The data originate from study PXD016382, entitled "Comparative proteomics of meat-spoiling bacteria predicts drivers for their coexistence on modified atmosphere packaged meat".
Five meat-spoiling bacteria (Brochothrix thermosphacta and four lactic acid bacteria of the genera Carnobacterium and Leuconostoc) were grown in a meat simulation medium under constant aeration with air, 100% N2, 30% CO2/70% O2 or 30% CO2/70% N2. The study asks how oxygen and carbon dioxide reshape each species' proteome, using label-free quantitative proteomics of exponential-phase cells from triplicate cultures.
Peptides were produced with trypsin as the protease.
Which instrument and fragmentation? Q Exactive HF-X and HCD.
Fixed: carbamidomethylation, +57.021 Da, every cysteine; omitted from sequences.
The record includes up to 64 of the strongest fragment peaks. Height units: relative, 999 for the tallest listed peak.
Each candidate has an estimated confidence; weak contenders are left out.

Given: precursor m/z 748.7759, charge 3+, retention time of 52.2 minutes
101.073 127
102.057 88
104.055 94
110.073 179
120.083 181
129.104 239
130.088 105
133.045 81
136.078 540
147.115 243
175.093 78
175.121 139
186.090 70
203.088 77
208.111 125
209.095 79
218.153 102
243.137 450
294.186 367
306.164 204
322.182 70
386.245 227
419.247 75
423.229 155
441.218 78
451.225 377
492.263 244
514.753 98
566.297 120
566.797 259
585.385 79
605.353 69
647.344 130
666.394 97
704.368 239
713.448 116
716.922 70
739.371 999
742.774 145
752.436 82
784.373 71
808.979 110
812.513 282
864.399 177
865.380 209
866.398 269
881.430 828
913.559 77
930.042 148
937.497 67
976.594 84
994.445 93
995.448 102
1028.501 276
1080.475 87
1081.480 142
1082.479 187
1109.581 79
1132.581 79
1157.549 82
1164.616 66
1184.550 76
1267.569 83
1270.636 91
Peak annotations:
- Imm-Q, 101.073
- Imm-E, 102.057
- Imm-H, 110.073
- Imm-F, 120.083
- y1-H2O, 129.104
- y1-NH3, 130.088
- y1, 147.115
- y2, 218.153
- y4, 386.245
- b12²⁺, 666.394
- b13²⁺, 716.922
- parent-H2O³⁺, 742.774
- b14²⁺, 752.436
- b15²⁺, 808.979
- b17²⁺, 930.042
First choice: RVIPLQVSGPFHTALLEPAAK - 90%
Elemental formula: C104H170N28O27 | Error: +12.0 ppm | Bonds covered: 7 of 20 | From protein: Malonyl CoA-acyl carrier protein transacylase (fabD, A0AAW9K019) | Observed mass: 2243.306 Da | Order not fixed by the main ion series: R1-H12, L16-E17, P18-A19
Another precursor seems to contribute: KPVFLQVYGQSECGPMIMR, 3+, precursor 747.38. Ions: y1 175.121, y2 306.164, y3 419.247, b5 585.385, y5 647.344, y6 704.368, b6 713.448, b7 812.513, y7 864.399, y9 1080.475